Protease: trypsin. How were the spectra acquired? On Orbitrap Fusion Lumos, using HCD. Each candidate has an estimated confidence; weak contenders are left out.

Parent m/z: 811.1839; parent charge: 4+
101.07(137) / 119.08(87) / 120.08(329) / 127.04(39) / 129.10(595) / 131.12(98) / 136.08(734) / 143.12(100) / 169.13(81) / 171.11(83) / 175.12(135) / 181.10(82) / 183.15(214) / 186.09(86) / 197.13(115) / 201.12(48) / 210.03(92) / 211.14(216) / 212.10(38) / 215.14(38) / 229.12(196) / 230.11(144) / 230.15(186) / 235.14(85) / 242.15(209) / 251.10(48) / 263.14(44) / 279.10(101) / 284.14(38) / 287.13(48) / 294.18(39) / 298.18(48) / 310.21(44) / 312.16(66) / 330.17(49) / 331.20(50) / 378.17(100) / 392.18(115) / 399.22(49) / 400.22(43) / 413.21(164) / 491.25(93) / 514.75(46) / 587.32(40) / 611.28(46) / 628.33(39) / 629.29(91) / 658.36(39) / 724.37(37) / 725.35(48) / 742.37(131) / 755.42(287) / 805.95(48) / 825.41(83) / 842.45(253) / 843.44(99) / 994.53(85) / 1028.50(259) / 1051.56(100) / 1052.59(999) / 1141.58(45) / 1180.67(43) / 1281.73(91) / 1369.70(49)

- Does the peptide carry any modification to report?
  No modifications to list.

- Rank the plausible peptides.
  * LQGNSEITQGILDYVVETTKPISPANQGIR (confident, 99%)

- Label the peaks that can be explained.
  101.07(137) [Imm-Q] / 119.08(87) [?] / 120.08(329) [?] / 127.04(39) [?] / 129.10(595) [?] / 131.12(98) [?] / 136.08(734) [Imm-Y] / 143.12(100) [GI-CO internal] / 169.13(81) [?] / 171.11(83) [GI internal] / 175.12(135) [y(1)] / 181.10(82) [?] / 183.15(214) [PI-CO internal] / 186.09(86) [QG internal] / 197.13(115) [IT-H2O internal] / 201.12(48) [IS internal] / 210.03(92) [?] / 211.14(216) [PI internal] / 212.10(38) [TQ-H2O internal] / 215.14(38) [IT internal] / 229.12(196) [LD internal] / 230.11(144) [TQ internal] / 230.15(186) [TK internal] / 235.14(85) [YV-CO internal] / 242.15(209) [b(2)] / 251.10(48) [DY-CO internal] / 263.14(44) [YV internal] / 279.10(101) [DY internal] / 284.14(38) [?] / 287.13(48) [TQG internal] / 294.18(39) [?] / 298.18(48) [PIS internal] / 310.21(44) [?] / 312.16(66) [SEI-H2O internal] / 330.17(49) [SEI internal] / 331.20(50) [TTK internal] / 378.17(100) [DYV internal] / 392.18(115) [LDY internal] / 399.22(49) [GILD internal] / 400.22(43) [ITQG internal] / 413.21(164) [?] / 491.25(93) [LDYV internal] / 514.75(46) [?] / 587.32(40) [y(5)] / 611.28(46) [b(6)-H2O] / 628.33(39) [?] / 629.29(91) [b(6)] / 658.36(39) [y(6)] / 724.37(37) [b(7)-H2O] / 725.35(48) [b(7)-NH3] / 742.37(131) [b(7)] / 755.42(287) [y(7)] / 805.95(48) [y(15)(2+)] / 825.41(83) [b(8)-H2O] / 842.45(253) [y(8)] / 843.44(99) [?] / 994.53(85) [y(18)(2+)] / 1028.50(259) [b(10)] / 1051.56(100) [?] / 1052.59(999) [y(10)] / 1141.58(45) [b(11)] / 1180.67(43) [y(11)] / 1281.73(91) [y(12)] / 1369.70(49) [b(13)]

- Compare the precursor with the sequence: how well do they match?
  Error +2.3 ppm vs. calculated m/z 811.1820.